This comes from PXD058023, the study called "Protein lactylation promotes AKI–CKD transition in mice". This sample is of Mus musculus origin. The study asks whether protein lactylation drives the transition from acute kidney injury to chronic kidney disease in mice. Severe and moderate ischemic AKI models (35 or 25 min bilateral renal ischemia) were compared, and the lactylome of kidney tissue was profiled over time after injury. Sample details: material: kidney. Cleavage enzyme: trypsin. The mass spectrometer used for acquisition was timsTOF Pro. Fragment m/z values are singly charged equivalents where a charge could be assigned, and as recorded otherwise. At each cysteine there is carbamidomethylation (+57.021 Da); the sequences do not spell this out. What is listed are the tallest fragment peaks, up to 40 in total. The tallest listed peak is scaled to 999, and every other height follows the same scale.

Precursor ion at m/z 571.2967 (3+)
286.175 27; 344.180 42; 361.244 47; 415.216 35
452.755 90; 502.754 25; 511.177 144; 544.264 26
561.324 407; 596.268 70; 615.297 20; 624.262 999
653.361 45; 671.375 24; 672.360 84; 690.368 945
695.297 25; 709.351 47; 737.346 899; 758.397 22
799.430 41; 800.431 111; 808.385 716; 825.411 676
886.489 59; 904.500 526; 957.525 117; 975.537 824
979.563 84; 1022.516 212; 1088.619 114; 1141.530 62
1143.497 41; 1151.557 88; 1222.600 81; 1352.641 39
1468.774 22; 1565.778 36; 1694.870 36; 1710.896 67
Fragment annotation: 286.175 (internal AK[+86.0368]), 344.180 (internal K[+86.0368]E), 361.244 (y(3)), 415.216 (internal AK[+86.0368]E), 452.755 (y(7)(2+)), 502.754 (b(8)-H2O(2+)), 511.177 (b(4)), 544.264 (internal K[+86.0368]EAE), 561.324 (y(5)), 596.268 (a(5)), 624.262 (b(5)), 672.360 (y(6)-H2O), 690.368 (y(6)), 709.351 (a(6)), 737.346 (b(6)), 808.385 (b(7)), 886.489 (y(7)-H2O), 904.500 (y(7)), 957.525 (y(8)-H2O), 975.537 (y(8)), 1022.516 (b(8)), 1088.619 (y(9)), 1151.557 (b(9)), 1222.600 (b(10)), 1565.778 (b(13))
Assignment: HEDELLAK[+86.0368]EAELTK (confidence 90%)
Modifications: hydroxyisobutyrylation on K8; Elemental formula: C74H122N18O28; Backbone bonds with an ion: 9 of 13; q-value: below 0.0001